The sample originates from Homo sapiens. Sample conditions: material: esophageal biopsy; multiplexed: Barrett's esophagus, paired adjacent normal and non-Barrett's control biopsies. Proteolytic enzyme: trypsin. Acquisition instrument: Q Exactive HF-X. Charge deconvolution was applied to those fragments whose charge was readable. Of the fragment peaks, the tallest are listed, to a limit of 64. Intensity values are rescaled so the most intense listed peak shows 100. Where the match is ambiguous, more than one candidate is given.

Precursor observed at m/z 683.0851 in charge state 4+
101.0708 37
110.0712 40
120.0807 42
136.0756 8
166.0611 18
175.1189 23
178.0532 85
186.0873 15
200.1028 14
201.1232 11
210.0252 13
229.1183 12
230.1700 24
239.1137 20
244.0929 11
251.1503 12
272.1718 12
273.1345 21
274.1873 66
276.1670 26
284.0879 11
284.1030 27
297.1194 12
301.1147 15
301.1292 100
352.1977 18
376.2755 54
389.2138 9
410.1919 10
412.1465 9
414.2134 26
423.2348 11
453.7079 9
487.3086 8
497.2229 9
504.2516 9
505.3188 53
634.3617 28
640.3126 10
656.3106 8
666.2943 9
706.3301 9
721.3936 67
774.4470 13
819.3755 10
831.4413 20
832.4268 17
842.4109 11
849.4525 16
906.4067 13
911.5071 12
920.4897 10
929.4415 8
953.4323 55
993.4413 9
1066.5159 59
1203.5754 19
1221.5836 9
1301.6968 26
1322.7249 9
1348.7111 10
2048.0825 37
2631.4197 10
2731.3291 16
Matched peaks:
* 376.2755 = y1 +K(tmt)
* 505.3188 = y2 +E
* 634.3617 = y3 +E
* 721.3936 = y4 +S
* 849.4525 = y5 +Q
* 920.4897 = y6 +A
* 229.1183 = b2 +LD
* 487.3086 = y2-H2O
* 352.1977 = y4-H2O 2+
* 831.4413 = y5-H2O
* 832.4268 = y5-NH3
* 1221.5836 = b12-H2O
* 201.1232 = a2
* 301.1147 = internal-DQG
* 101.0708 = Imm-Q
* 110.0712 = Imm-H
* 230.1700 = whole tag
Best match: LDQGNLHTSVSSAQGQDAAQSEEK(tmt)
Match probability: 90%
Monoisotopic mass: 2728.3103 Da; Bonds covered: 7 of 23; Organism: Homo sapiens; Neutral mass: 2728.311 Da; Order not shown by the fragments: L1-D2, Q3-A18